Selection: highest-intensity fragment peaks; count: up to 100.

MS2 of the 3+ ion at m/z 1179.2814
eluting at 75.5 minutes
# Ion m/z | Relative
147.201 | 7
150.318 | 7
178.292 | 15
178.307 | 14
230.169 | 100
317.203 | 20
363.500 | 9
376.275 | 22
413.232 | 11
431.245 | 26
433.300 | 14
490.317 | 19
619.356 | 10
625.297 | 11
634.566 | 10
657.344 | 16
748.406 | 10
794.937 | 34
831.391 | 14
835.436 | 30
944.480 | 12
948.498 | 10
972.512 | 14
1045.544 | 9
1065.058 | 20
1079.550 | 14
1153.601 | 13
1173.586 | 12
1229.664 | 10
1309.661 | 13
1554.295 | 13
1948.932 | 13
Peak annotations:
376.275 → y1 +K[TMT6plex]
433.300 → y2 +G
490.317 → y3 +G
619.356 → y4 +E
748.406 → y5 +E
835.436 → y6 +S
1079.550 → y8 +MI
1309.661 → y10 +TE
317.203 → b1 +[TMT6plex]-S
431.245 → b2 +N
657.344 → b4 +PE
831.391 → b6 +SS
944.480 → b7 +L
1045.544 → b8 +T
794.937 → b10++ +WK[TMT6plex]
413.232 → b2-H2O
1173.586 → precursor-NH3+++
230.169 → tag ion
ID: [TMT6plex]-SNPESSLTWK[TMT6plex]PQEQGVTEMISEEGGK[TMT6plex]
Certainty: very high, 99%
Monoisotopic mass: 3534.8121 Da
Intensity explained: 70%
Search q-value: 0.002
Protein's organism: Mus musculus

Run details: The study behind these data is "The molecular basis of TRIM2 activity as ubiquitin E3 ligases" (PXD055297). The study's record names Homo sapiens and Mus musculus. Sample details: method: TMT isobaric labelling, high pH reversed-phase fractionation, nanoLC-MS/MS DDA; fraction: fraction 11. Proteins were proteolysed with trypsin. The spectra were recorded with HCD fragmentation.